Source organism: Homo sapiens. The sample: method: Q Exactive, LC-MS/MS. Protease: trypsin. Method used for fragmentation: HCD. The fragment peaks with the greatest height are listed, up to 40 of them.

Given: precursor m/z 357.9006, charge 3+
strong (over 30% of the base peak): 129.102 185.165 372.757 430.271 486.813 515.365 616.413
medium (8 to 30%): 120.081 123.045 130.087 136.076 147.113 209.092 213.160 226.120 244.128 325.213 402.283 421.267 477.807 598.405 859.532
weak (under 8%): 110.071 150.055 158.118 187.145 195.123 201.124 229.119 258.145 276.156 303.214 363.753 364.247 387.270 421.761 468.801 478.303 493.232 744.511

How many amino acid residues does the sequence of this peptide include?
9 amino acid residues.

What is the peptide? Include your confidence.
VIDKTLVRK
Assignment confidence: very high
Competing matches: none in contention

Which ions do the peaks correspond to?
129.102 is y1-H2O; 130.087 is y1-NH3; 147.113 is y1; 185.165 is a2; 201.124 is int(ID-CO); 213.160 is b2; 229.119 is int(ID); 244.128 is int(DK); 303.214 is y2; 363.753 is y6-H2O^2; 364.247 is y6-NH3^2; 372.757 is y6^2; 402.283 is y3; 421.267 is y7-H2O^2; 421.761 is y7-NH3^2; 430.271 is y7^2; 477.807 is y8-H2O^2; 478.303 is y8-NH3^2; 486.813 is y8^2; 515.365 is y4; 598.405 is y5-H2O; 616.413 is y5; 744.511 is y6; 859.532 is y7

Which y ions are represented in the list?
y1, y2, y3, y4, y5, y6, y7 and y8.

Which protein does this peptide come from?
2-Hydroxyacid oxidase 1 (HAO1, Q9UJM8), residues 354 to 362.

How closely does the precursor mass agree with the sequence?
The m/z calculates to 357.9010, so the error is -1.1 ppm.